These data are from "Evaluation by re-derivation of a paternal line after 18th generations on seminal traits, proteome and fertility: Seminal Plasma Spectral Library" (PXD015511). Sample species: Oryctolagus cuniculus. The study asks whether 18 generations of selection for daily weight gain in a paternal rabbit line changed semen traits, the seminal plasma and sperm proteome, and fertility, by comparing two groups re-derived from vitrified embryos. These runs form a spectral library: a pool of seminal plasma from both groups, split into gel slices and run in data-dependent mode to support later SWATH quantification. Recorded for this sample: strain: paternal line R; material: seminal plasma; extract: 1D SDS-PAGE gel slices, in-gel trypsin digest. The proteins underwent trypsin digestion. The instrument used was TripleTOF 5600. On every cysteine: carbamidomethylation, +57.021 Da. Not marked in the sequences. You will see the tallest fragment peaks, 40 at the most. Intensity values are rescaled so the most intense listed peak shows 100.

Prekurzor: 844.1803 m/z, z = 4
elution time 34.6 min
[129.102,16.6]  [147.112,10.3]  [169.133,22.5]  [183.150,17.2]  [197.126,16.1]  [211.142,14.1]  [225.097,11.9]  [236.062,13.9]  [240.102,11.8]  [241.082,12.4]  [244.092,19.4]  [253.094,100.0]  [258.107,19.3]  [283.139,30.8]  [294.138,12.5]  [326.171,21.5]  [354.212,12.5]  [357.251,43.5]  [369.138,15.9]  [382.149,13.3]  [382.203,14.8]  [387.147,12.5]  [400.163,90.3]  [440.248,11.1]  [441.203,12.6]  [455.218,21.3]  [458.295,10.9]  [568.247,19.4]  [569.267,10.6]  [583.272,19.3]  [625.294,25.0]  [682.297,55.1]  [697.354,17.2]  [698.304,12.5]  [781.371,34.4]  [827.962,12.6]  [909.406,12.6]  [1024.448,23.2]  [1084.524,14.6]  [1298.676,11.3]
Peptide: DHFPANVQDPVEEQIPVKDQEGSKDLTPLK [90%]
PTMs: none
Chemical formula: C148H233N39O51
Calculated mass: 3372.6838 Da
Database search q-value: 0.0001
Protein match: Uncharacterized protein (U3KPB9)
Protein's organism: Oryctolagus cuniculus
Precursor neutral mass: 3372.692 Da
Residues whose order the peaks leave open: D1-H2, P4-A5, P10-I15, P16-L26, P28-L29
Labelled peaks:
129.102 y1-H2O+
147.112 y1+
225.097 a2+
240.102 b4-H2O++
244.092 internal-QD
253.094 b2+
258.107 internal-EQ
283.139 internal-PAN
326.171 internal-PVE
357.251 y3+
382.149 b3-H2O+
400.163 b3+
440.248 internal-PVKD
441.203 internal-DPVE
455.218 b8++
458.295 y4+
568.247 b5+
583.272 internal-PVEEQ
625.294 internal-PANVQD
682.297 b6+
697.354 internal-PVKDQE
781.371 b7+
827.962 y15++
909.406 b8+
1024.448 b9+